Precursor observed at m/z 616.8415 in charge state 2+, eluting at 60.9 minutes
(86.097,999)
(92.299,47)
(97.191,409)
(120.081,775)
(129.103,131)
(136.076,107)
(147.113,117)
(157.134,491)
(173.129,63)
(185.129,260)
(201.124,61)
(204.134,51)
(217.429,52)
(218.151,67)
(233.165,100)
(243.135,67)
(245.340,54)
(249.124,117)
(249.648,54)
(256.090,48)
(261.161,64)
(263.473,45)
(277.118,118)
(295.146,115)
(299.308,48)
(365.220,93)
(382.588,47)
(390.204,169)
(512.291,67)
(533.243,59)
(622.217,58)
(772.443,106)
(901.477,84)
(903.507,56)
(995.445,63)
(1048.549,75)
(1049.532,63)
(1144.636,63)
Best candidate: ALFELFFFAK
Posterior probability: 99%
Formula: C65H89N11O13
Calculated mass: 1231.6641 Da
Precursor mass error: +3.5 ppm
Intensity explained: 75%
Measured neutral mass: 1231.668 Da
Residues whose order the peaks leave open: A1-L2, L5-F6
Peak assignments: 147.113 (y1), 218.151 (y2), 365.220 (y3), 512.291 (y4), 772.443 (y6), 901.477 (y7), 1048.549 (y8), 185.129 (b2), 129.103 (y1-H2O), 201.124 (y2-NH3), 157.134 (a2), 233.165 (int. LF-CO), 243.135 (int. EL), 249.124 (int. FE-CO), 261.161 (int. LF), 277.118 (int. FE), 295.146 (int. FF), 390.204 (int. LFE), 86.097 (Imm-L/I), 120.081 (Imm-F)

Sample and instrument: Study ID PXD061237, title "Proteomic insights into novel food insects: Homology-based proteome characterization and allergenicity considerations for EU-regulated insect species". Sample conditions: material: dried whole insect powder. Proteins were proteolysed with trypsin. Acquisition was done on Q Exactive HF.